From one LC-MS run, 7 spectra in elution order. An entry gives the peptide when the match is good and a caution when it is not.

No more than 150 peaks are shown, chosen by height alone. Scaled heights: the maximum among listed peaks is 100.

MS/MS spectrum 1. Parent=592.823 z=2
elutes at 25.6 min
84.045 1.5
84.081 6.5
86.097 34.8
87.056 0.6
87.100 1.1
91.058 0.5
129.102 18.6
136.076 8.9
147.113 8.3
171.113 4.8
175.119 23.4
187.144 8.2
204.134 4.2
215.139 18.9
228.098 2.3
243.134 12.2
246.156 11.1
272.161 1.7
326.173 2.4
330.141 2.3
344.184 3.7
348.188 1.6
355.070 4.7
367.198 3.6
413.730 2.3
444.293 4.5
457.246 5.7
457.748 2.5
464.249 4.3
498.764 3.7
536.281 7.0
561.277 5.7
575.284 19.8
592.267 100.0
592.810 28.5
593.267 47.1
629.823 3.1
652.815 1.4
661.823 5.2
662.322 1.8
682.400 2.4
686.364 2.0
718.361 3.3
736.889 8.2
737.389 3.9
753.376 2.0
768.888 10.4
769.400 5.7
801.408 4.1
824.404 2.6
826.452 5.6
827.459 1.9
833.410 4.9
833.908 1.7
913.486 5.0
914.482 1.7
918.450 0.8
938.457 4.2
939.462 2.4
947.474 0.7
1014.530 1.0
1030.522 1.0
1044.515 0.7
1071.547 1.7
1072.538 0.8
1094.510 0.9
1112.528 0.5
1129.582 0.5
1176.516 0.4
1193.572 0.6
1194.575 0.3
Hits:
* LGTSGSTHGLVR: firm
Assignments: immonium L/I 86.097; y1+ 175.119; y11++ 536.281; y9++ 457.246; y8+ 826.452; y9+ 913.486; b2+ 171.113; y4+ 444.293; y10-H2O++ 498.764; y9++ isotope 457.748; y6+ 682.400; y8++ 413.730; y8+ isotope 827.459; y9+ isotope 914.482; b3+ 272.161; y11+ 1071.547; immonium L/I isotope 87.100; y10+ 1014.530

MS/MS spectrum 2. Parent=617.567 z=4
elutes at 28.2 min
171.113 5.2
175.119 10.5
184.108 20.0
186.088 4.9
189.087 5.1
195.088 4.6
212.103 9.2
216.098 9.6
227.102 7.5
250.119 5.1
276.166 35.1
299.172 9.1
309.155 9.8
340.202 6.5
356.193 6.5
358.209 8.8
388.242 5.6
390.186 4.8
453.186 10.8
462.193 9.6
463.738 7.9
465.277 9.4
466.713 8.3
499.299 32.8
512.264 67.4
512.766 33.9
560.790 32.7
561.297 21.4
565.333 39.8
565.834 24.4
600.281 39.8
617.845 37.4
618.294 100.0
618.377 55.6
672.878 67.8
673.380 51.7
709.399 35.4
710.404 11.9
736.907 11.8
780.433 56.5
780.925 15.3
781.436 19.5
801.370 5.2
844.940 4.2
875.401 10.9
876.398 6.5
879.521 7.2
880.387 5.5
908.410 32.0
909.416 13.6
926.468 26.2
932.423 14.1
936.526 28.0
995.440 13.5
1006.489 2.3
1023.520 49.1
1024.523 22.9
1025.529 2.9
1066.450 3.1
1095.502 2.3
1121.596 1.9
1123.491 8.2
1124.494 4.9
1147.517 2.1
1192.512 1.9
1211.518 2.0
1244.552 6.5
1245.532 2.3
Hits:
* TSSRYSPESQSQTVLHPRPGPR: good
Assignments: y12++ 672.878; y14++ 780.433; y12++ isotope 673.380; y10++ 565.333; b8+ 908.410; y10++ isotope 565.834; b8+ isotope 909.416; b9+ 995.440; y13++ 736.907; y1+ 175.119; y8++ 465.277; b10+ 1123.491; y6++ 340.202; b2+ 189.087; b10+ isotope 1124.494; b7++ 390.186; y15++ 844.940; a10+ 1095.502; b11-H2O+ 1192.512

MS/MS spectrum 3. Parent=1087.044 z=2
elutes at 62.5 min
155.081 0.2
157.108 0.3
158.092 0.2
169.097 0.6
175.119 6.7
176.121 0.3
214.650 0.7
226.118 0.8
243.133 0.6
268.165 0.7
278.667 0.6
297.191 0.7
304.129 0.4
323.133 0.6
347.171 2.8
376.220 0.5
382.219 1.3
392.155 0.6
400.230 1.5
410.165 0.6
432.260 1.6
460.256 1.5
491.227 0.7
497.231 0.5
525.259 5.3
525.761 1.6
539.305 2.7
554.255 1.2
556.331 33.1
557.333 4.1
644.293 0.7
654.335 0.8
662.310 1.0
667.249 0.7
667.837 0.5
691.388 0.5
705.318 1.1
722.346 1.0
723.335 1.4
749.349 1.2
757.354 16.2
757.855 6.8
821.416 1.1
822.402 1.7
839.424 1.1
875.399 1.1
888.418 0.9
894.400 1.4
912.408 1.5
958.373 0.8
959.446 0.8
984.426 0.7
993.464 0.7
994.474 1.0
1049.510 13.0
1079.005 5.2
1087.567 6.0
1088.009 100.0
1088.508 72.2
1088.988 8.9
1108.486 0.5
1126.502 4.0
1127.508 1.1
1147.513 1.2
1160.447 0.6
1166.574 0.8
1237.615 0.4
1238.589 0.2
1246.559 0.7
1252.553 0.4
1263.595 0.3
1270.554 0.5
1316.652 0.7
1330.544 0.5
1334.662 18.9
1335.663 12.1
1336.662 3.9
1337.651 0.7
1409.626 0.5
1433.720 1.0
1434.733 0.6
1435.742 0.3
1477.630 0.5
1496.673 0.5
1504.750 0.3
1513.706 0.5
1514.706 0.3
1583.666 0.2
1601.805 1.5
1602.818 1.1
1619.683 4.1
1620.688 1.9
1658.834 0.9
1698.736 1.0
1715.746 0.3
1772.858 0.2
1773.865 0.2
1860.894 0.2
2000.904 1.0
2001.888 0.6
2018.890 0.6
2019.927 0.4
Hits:
* ELASNGPAVPATASSEIMASAAK: firm
Assignments: y14+ 1334.662; y14+ isotope 1335.663; y14+ 2nd isotope 1336.662; b9-NH3+ 822.402; y17+ 1601.805; b8-NH3+ 723.335; b6-H2O+ 554.255; b9-H2O+ 821.416; y17+ isotope 1602.818; b9+ 839.424; b8-H2O+ 722.346; y10+ 994.474; y15+ 1433.720; y18+ 1658.834; y12+ 1166.574; internal GPA 226.118; internal PAV 268.165; y14-H2O+ 1316.652; b2+ 243.133; y15+ isotope 1434.733; b5-H2O+ 497.231; y14++ 667.837; y7+ 691.388; y4+ 376.220; y13+ 1237.615; y16+ 1504.750; y15+ 2nd isotope 1435.742; y19+ 1772.858; y19+ isotope 1773.865
Probable co-eluting peptide: AAFGISDSYVDGSSFDPQRR (2+), giving y1+ 175.119; b4+ 347.171; b5+ 460.256; y4+ 556.331; b7+ 662.310; b8+ 749.349; b9+ 912.408; y9+ 1049.510; b11+ 1126.502; b13+ 1270.554; y13+ 1513.706; b16+ 1619.683; b19+ 2000.904

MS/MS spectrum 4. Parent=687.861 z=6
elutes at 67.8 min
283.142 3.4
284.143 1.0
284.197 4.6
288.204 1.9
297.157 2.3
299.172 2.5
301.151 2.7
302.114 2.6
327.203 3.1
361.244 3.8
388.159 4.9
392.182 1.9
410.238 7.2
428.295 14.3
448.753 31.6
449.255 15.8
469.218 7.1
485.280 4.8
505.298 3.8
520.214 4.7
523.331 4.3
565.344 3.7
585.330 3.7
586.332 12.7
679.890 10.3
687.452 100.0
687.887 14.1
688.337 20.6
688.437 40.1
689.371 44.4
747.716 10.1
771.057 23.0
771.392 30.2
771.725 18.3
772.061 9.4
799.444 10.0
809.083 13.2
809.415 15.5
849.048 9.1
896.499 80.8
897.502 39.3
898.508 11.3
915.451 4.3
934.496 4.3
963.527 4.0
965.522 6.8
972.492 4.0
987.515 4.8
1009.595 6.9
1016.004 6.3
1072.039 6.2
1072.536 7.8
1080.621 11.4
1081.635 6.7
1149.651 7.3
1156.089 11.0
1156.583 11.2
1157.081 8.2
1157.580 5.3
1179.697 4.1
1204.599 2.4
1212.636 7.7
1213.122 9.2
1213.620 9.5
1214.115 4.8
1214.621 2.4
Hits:
* NGSFNPAISNIFKPTSQHYRNPSSNALVALPSFHPALK: tentative
Assignments: y8+ 896.499; y8+ isotope 897.502; y8++ 448.753; y8++ isotope 449.255; y4+ 428.295; y10+ 1080.621; y8+ 2nd isotope 898.508; y7+ 799.444; internal PSFH 469.218; y9+ 1009.595; b4-H2O+ 388.159; b5+ 520.214; internal ALV 284.197; y11+ 1179.697; y9++ 505.298; y5+ 565.344; internal NPA 283.142; internal KPT 327.203; internal NAL 299.172; internal NPA isotope 284.143

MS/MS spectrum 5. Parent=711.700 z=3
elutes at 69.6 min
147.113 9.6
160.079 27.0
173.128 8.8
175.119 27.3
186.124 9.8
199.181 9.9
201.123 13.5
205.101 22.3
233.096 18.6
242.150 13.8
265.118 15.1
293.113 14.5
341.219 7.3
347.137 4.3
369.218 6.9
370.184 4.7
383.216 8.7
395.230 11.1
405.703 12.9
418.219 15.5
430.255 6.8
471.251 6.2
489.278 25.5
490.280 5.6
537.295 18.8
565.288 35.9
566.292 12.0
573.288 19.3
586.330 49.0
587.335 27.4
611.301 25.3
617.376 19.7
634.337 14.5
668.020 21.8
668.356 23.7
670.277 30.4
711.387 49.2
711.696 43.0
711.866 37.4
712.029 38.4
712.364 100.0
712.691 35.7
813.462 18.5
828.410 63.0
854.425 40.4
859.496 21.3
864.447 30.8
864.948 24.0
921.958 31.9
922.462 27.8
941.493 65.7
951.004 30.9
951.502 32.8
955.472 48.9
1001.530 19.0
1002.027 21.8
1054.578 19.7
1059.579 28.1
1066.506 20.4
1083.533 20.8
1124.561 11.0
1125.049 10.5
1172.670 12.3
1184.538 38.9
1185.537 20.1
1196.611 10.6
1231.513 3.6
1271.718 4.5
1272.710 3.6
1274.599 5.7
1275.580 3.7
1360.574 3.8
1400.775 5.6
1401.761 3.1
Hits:
* MTGEEGKEVIAEIEKNLSR: firm
Assignments: parent+++ 711.696; parent+++ isotope 712.029; y17++ isotope 951.502; y17++ 951.004; y9+ 1059.579; y1+ 175.119; y4+ 489.278; y18+++ isotope 668.356; a2+ 205.101; y18+++ 668.020; y18++ isotope 1002.027; y7+ 859.496; y5+ 617.376; b11++ 573.288; y18++ 1001.530; b2+ 233.096; y17+++ 634.337; y10+ 1172.670; y7++ 430.255; b12+ 1274.599; y4+ isotope 490.280; y12+ 1400.775; y11+ 1271.718; y11+ isotope 1272.710

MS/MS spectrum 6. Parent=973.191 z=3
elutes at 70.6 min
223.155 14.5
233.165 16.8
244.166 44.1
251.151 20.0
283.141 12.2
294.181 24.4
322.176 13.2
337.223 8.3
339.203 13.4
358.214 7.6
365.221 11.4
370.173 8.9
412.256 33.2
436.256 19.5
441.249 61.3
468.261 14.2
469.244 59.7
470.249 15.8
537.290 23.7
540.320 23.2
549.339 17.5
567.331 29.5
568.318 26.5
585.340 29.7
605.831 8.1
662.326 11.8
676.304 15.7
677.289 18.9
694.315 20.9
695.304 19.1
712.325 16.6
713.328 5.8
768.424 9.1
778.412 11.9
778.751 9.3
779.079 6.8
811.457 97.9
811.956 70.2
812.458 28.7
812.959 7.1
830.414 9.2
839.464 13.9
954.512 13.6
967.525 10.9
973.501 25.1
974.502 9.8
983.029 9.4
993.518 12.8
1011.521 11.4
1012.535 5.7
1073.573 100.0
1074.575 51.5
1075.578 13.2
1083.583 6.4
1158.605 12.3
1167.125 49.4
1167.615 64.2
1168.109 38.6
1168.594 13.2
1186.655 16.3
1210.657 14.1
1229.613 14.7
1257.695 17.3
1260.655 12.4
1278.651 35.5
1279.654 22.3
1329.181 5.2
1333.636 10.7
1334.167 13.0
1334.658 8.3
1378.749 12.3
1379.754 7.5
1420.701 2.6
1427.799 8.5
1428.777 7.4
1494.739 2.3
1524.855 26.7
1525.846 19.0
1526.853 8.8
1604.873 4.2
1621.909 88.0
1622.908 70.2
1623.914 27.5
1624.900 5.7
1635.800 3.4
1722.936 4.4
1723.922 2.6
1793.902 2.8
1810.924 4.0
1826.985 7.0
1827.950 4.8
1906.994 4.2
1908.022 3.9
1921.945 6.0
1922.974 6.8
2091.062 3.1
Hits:
* QPLFVPANSGPSTPPGLALPHAEVQPAPK: firm
Assignments: y10+ 1073.573; y16++ 811.457; y16+ 1621.909; y16++ isotope 811.956; y16+ isotope 1622.908; b4-NH3+ 469.244; y10+ isotope 1074.575; y24++ 1167.125; y2+ 244.166; b13-H2O+ 1278.651; y4+ 412.256; b5+ 585.340; b5-H2O+ 567.331; y16++ 2nd isotope 812.458; y16+ 2nd isotope 1623.914; y15+ 1524.855; b5-NH3+ 568.318; y10++ 537.290; y5+ 540.320; b13-H2O+ isotope 1279.654; internal PPGLA 436.256; y15+ isotope 1525.846; internal PPGLAL 549.339; y12+ 1257.695; y11+ 1186.655; b4-NH3+ isotope 470.249; b4-H2O+ 468.261; y8+ 839.464; b9+ 954.512; b3+ 339.203; y10+ 2nd isotope 1075.578; b3-NH3+ 322.176; b10-H2O+ 993.518; y24-NH3++ 1158.605; internal PAN 283.141; internal PHAEVQ 662.326; internal PPGL 365.221; b10+ 1011.521; parent-NH3+++ 967.525; y7+ 768.424; internal PANS 370.173; y15+ 2nd isotope 1526.853; y14+ 1427.799; internal PLF 358.214; y16++ 3rd isotope 812.959; b19-H2O+ 1826.985; b27-NH3++ 1329.181; b19-NH3+ 1827.950; y16-NH3+ 1604.873

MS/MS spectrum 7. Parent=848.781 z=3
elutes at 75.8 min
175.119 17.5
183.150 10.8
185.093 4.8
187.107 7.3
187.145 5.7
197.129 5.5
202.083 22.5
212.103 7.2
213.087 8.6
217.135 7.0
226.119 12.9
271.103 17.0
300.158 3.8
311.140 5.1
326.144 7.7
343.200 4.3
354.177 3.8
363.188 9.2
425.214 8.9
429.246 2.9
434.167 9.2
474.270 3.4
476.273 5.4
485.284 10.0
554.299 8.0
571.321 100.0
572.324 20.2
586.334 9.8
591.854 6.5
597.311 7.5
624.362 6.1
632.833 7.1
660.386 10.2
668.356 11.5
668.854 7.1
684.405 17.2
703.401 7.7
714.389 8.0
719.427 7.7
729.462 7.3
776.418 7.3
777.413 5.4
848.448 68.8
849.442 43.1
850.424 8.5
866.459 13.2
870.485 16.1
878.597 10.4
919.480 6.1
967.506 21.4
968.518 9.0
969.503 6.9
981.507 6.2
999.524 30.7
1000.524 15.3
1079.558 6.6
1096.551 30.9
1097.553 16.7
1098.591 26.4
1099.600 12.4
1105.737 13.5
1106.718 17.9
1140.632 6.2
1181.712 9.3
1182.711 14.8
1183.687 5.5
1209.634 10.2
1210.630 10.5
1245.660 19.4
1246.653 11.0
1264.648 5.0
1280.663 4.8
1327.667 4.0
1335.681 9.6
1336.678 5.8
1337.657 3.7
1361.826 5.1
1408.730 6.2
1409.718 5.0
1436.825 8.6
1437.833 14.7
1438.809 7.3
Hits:
* VSVGIHKEDIDAAIETYNLLSEK: firm
Assignments: y9+ 1096.551; y8+ 967.506; y9+ isotope 1097.553; y7+ 866.459; b13++ 668.356; y10+ isotope 1210.630; y10+ 1209.634; b13+ 1335.681; y3+ 363.188; y8+ isotope 968.518; y7-NH3++ 425.214; y6+ 703.401; b11++ 597.311; b2+ 187.107; b13++ isotope 668.854; b12++ 632.833; b13+ isotope 1336.678; y4+ 476.273; b12+ 1264.648; y11+ 1280.663; b4+ 343.200
Probable co-eluting peptide: NSSYFVEWIPNNVK (2+), giving b2+ 202.083; y4+ 474.270; y5+ 571.321; y6+ 684.405; y7+ 870.485; y8+ 999.524; y9+ 1098.591; y10+ 1245.660; y11+ 1408.730

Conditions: The sample analysed here came from Mus musculus. Proteins were proteolysed with trypsin. Spectra were recorded on Q Exactive HF-X using HCD fragmentation.